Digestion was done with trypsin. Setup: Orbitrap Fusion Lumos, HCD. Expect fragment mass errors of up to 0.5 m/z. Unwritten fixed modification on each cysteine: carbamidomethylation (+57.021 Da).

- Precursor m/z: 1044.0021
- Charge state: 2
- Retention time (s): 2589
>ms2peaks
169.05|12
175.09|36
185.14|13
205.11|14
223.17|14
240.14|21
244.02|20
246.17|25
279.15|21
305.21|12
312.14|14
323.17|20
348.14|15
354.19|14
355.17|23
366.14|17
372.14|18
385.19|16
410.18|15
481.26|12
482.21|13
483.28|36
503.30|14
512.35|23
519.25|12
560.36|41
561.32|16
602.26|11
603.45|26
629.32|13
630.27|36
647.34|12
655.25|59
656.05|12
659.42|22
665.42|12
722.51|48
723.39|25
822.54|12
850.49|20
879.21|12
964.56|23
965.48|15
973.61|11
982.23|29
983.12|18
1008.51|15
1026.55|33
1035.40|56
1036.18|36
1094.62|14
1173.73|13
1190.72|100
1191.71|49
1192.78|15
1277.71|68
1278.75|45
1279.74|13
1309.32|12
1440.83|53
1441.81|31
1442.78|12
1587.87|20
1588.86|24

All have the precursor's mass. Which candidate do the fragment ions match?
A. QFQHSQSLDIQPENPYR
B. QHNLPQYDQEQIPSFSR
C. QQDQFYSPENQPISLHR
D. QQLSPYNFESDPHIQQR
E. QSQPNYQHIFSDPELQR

Answer: C, QQDQFYSPENQPISLHR.

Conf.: high
Annotation: 175.09 y1+ +R, 312.14 y2+ +H, 512.35 y4+ +SL, 722.51 y6+ +PI, 850.49 y7+ +Q, 964.56 y8+ +N, 1190.72 y10+ +PE, 1277.71 y11+ +S, 1440.83 y12+ +Y, 1587.87 y13+ +F, 372.14 b3+ +QQD, 647.34 b5+ +QF, 1173.73 y10-NH3+, 240.14 b2-NH3+, 354.19 b3-H2O+, 355.17 b3-NH3+, 482.21 b4-H2O+, 629.32 b5-H2O+, 630.27 b5-NH3+, 1035.40 precursor-H2O++, 723.39 y6+ iso1, 965.48 y8+ iso1, 1191.71 y10+ iso1, 1278.75 y11+ iso1, 1441.81 y12+ iso1, 1588.86 y13+ iso1